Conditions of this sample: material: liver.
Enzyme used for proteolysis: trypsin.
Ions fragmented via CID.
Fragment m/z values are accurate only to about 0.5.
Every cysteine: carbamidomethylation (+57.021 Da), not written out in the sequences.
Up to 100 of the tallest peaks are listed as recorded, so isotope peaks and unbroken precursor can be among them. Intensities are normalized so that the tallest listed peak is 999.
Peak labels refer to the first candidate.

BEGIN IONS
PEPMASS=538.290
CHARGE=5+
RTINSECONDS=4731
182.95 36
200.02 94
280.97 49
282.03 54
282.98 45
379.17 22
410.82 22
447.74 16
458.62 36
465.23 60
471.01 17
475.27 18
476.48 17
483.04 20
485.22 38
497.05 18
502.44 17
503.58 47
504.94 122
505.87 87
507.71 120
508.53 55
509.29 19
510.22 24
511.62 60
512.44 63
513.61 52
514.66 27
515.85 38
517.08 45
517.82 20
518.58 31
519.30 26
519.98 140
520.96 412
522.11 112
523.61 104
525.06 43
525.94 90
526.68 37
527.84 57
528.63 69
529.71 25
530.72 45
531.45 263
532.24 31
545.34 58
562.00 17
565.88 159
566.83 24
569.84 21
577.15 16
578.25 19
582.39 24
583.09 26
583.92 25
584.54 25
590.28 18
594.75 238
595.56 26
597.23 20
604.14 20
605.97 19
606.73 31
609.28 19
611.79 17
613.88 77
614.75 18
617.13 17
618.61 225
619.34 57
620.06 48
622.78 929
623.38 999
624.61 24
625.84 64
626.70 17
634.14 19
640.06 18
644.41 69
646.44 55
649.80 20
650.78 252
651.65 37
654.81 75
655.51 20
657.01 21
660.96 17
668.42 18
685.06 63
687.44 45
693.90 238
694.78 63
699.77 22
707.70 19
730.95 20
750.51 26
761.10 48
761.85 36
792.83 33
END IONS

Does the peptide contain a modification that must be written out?
Modifications to report: none.

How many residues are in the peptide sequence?
23 residues in total.

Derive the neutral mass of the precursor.
Multiplying (m/z − 1.00728) by 5 gives a neutral mass of 2686.414 Da.

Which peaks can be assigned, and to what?
507.71: y13+++, 200.02: b2+

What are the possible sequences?
AQIDAWKQILFFFGKHLGSTHSR (very high, 99%)